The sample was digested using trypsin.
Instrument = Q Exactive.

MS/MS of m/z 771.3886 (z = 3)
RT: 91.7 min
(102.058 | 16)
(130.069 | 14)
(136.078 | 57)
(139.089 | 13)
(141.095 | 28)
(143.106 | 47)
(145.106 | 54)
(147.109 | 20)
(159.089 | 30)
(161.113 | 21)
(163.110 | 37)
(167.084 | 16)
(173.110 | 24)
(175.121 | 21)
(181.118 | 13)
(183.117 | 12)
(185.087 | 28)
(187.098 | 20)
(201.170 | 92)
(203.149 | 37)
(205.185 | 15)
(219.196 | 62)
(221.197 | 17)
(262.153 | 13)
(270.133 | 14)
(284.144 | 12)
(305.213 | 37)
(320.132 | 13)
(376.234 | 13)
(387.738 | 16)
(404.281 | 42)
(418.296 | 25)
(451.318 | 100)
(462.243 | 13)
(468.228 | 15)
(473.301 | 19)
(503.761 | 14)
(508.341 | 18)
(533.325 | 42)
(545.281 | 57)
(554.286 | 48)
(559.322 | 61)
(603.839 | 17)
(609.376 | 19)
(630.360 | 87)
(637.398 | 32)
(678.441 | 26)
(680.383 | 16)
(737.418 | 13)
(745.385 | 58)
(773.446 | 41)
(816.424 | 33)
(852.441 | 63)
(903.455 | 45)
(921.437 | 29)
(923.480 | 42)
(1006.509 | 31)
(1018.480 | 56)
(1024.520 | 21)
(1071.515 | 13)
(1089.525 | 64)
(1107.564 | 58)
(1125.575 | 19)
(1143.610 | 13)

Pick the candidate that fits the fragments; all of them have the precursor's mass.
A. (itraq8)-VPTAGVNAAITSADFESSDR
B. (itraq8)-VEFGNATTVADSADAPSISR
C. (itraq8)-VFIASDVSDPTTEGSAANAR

B fits best. Count the b and y ions that match: 2 for A, 13 for B and 2 for C.

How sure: 0.90
Peak labels: {"y1": 175.121, "y2": 262.153, "whole tag": 305.213, "b1": 404.281, "b2": 533.325, "y5": 559.322, "y6": 630.360, "b3": 680.383, "b4": 737.418, "y7": 745.385, "y8": 816.424, "y9": 903.455, "b7-NH3": 1006.509, "y10": 1018.480, "y11-H2O": 1071.515, "y11": 1089.525, "b8-NH3": 1107.564}